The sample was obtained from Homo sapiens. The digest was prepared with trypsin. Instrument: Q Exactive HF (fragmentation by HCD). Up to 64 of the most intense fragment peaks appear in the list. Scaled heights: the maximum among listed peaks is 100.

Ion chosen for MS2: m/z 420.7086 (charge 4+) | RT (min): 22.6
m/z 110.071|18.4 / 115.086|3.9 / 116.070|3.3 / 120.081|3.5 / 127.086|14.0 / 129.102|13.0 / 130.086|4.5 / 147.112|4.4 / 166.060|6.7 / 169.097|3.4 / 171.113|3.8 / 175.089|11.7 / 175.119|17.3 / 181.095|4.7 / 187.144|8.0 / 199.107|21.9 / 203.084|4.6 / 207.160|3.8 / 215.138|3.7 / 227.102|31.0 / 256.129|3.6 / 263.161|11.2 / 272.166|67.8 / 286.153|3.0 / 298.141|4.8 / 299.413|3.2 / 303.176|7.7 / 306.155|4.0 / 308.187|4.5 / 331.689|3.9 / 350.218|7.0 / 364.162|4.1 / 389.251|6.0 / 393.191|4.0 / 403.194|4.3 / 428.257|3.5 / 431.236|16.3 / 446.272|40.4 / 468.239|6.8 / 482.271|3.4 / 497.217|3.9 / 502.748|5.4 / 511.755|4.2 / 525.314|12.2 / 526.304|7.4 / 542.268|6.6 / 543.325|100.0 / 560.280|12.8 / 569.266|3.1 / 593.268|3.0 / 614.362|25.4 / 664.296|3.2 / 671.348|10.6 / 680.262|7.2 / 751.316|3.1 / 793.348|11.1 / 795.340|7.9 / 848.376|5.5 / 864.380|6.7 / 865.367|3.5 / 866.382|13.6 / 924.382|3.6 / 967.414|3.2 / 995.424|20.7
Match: AMIGHTD[-18.0106]SAEAAPGTIR - 30%; alternatively AMIGHTDS[-18.0106]AEAAPGTIR - 30%; alternatively AMIGHT[-18.0106]DSAEAAPGTIR - 20%; alternatively something unlisted - 20%
The peaks do not settle the modification site.
Organism: Homo sapiens
Marked peaks (first sequence): y1 (175.119), y3 (389.251), y4 (446.272), y5 (543.325), y5++ (272.166), y6 (614.362), b2 (203.084), b6++ (306.155), b8 (795.340), b9 (866.382), b10 (995.424), y4-H2O (428.257), y5-H2O (525.314), y5-NH3 (526.304), y5-H2O++ (263.161), b9-H2O (848.376), a2 (175.089), int AP (169.097), int IG (171.113), int TI-CO (187.144), int TI (215.138), int PGT (256.129), Imm-H (110.071)